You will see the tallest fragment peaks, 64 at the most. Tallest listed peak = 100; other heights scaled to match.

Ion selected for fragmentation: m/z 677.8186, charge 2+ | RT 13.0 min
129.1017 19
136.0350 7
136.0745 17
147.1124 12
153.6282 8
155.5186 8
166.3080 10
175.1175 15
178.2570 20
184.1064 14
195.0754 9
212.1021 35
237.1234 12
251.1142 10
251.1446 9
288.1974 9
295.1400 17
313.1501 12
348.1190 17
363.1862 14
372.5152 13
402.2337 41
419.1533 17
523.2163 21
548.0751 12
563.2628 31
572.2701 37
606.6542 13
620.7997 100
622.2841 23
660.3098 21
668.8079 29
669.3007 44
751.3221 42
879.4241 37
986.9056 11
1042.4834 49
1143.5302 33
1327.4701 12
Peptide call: NPTYKEVC(cam)SEK
Match confidence: 99%
PTMs: carbamidomethylation on C8; Theoretical neutral mass: 1353.6235 Da; Precursor mass error: -0.6 ppm; Matched intensity: 69%; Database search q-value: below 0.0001; Protein: Mitochondrial peptide methionine sulfoxide reductase (Msra, Q9D6Y7); Taxon: Mus musculus; Neutral mass: 1353.623 Da; Order not fixed by the main ion series: S9-E10
Ion assignments: 147.1124 is y(1); 363.1862 is y(3); 523.2163 is y(4); 622.2841 is y(5); 751.3221 is y(6); 879.4241 is y(7); 1042.4834 is y(8); 1143.5302 is y(9); 572.2701 is y(9) 2+; 620.7997 is y(10) 2+; 212.1021 is b(2); 313.1501 is b(3); 129.1017 is y(1)-H2O; 563.2628 is y(9)-H2O 2+; 195.0754 is b(2)-NH3; 295.1400 is b(3)-H2O; 184.1064 is a(2); 668.8079 is precursor-H2O 2+; 669.3007 is precursor-NH3 2+; 136.0745 is immonium Y

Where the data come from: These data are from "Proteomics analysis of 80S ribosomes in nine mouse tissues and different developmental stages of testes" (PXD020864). The sample was prepared from Mus musculus. Sample conditions: material: kidney; time: adult; extract: 80S ribosome (monosome) proteins. The protease here was trypsin. Note that the data were acquired on Orbitrap Fusion Lumos with HCD fragmentation.